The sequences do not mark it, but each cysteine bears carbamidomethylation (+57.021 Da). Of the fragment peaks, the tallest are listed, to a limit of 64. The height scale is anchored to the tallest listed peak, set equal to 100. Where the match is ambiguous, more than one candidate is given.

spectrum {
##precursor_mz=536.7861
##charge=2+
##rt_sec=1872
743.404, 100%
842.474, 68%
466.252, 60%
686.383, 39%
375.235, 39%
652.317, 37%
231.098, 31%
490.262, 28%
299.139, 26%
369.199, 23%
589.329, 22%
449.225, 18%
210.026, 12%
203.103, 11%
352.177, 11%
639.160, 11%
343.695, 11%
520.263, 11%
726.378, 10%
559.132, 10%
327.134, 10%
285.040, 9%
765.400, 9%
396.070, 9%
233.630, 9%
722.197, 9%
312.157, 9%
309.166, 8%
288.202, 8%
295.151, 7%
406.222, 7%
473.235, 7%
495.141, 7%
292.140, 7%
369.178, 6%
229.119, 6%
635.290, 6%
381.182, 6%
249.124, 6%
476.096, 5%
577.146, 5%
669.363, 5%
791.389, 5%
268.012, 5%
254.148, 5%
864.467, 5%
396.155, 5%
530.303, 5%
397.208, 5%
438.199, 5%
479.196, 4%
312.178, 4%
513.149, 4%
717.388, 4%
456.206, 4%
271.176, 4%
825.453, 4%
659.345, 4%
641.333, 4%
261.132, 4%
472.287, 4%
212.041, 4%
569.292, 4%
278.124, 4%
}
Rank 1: TEVGPVDSLR (0.99)
Formula: C45H77N13O17; Intensity explained: 50%; Bonds covered: 7 of 9; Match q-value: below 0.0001; Observed mass: 1071.558 Da
Ion assignments: 203.103: a2+; 229.119: internal-EV; 231.098: b2+; 254.148: internal-VGP; 271.176: y2-NH3+; 288.202: y2+; 312.157: b3-H2O+; 343.695: y6++; 369.178: b4-H2O+; 375.235: y3+; 473.235: y4-NH3+; 490.262: y4+; 589.329: y5+; 669.363: y6-NH3+; 686.383: y6+; 726.378: y7-NH3+; 743.404: y7+; 825.453: y8-NH3+; 842.474: y8+

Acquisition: The sample was sourced from Arabidopsis thaliana. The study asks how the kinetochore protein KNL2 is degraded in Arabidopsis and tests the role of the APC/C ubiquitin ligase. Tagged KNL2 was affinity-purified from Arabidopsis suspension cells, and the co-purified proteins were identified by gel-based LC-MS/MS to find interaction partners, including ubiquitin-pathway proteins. Sample conditions: extract: IgG bead affinity purification, in-gel tryptic digest. Protease used: trypsin. Data acquired on maXis.